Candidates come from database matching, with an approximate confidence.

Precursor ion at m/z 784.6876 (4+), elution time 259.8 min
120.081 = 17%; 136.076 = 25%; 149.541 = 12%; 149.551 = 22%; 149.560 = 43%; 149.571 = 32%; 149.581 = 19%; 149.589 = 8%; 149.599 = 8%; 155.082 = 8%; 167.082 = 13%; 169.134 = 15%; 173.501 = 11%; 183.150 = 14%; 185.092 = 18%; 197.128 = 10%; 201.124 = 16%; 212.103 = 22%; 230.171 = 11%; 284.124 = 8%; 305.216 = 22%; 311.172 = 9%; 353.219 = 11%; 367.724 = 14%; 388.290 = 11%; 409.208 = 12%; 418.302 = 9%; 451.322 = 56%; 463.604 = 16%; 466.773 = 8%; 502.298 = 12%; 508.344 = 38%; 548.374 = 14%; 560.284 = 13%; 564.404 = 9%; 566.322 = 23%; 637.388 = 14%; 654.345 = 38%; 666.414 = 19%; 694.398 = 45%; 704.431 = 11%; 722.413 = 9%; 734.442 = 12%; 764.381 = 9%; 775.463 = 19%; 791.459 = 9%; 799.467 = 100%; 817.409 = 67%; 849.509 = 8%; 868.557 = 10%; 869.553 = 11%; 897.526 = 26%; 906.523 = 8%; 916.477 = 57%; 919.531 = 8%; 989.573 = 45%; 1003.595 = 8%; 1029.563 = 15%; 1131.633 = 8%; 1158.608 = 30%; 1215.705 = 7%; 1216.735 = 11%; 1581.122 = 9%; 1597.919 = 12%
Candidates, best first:
1. [TMTpro]-GYEYVLEPSPVPLPLDRPQETK[TMTpro] (strong)
Modified residues: a TMTpro tag on the N-terminus and a TMTpro tag on K22
Theoretical neutral mass: 3134.7149 Da
Precursor mass error: +2.0 ppm
Matched intensity: 50%
From protein: RCC1-like G exchanging factor-like protein (Rcc1l, Q9CYF5)
Taxon: Mus musculus
Neutral mass: 3134.721 Da
Assigned peaks: 136.076 = imm. Y; 167.082 = int. PS-H2O; 169.134 = int. PV-CO; 185.092 = int. PS; 197.128 = int. PV; 305.216 = whole tag; 451.322 = y1; 654.345 = b3; 694.398 = y9++; 791.459 = y4-H2O; 799.467 = y11++; 817.409 = b4; 897.526 = y13++; 906.523 = y5; 916.477 = b5; 989.573 = y15++; 1029.563 = b6; 1158.608 = b7; 1597.919 = y11

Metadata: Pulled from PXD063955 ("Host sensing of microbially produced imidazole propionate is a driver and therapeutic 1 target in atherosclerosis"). Biological source: Mus musculus. Protein digestion was performed with trypsin. MS instrument: Orbitrap Fusion | fragmentation: HCD.